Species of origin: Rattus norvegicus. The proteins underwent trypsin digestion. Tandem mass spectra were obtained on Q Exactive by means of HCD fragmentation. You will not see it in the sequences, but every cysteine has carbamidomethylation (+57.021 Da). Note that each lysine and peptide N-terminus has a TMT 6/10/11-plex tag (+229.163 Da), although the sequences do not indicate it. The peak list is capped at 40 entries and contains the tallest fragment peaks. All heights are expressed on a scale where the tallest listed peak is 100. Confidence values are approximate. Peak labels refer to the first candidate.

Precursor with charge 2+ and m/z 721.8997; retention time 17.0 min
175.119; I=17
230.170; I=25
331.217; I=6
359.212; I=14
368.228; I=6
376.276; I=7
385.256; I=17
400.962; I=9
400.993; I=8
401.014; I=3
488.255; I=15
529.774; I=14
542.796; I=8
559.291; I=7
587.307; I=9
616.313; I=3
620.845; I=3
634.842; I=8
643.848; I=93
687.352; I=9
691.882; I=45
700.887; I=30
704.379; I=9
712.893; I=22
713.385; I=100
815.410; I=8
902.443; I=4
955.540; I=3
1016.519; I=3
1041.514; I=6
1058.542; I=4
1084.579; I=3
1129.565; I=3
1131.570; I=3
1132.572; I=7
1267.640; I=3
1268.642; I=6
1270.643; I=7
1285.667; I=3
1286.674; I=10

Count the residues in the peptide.
The peptide is 11 residues long.

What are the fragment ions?
175.12 is y1 +R, 385.26 is y3 +PL, 955.54 is y9, 1084.58 is y10 +E, 542.80 is y10²⁺, 359.21 is b1 +E, 488.26 is b2 +E, 559.29 is b3 +A, 616.31 is b4 +G, 687.35 is b5 +A, 815.41 is b6 +Q, 902.44 is b7 +S, 1058.54 is b8 +R, 529.77 is b8²⁺, 634.84 is b10²⁺ +PL, 368.23 is y3-NH3, 1041.51 is b8-NH3, 331.22 is a1, 712.89 is p-H2O²⁺, 713.39 is p-NH3²⁺, 230.17 is cleaved tag

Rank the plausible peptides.
EEAGAQSRPLR
Reliability: firm

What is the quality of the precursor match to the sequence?
Calculated m/z 721.8993 implies an error of +0.6 ppm.